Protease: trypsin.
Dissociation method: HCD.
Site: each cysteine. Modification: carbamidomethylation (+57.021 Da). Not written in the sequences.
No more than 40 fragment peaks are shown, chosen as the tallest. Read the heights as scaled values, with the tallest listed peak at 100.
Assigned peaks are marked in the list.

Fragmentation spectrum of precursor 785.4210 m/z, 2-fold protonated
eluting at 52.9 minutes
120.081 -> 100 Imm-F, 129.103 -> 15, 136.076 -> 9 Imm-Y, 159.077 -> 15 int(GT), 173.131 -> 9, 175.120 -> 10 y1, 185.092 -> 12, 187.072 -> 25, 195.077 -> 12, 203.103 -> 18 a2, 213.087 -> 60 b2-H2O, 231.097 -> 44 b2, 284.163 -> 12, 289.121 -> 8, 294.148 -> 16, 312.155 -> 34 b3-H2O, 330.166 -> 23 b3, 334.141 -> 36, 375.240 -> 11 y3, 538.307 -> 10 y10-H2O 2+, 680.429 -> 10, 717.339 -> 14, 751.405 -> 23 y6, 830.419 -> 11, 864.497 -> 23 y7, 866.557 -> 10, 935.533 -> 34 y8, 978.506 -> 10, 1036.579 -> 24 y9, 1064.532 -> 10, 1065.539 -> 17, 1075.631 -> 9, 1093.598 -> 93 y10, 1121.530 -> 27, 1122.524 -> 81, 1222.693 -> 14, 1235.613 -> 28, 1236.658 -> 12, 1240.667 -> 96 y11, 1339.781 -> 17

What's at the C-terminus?
Arginine, written R.

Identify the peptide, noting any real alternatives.
* [+42.0106]-STVFGTALNYVSLR (prob. 99%)

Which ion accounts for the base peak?
The ion Imm-F gives the peak at m/z 120.081; it corresponds to the immonium ion of phenylalanine.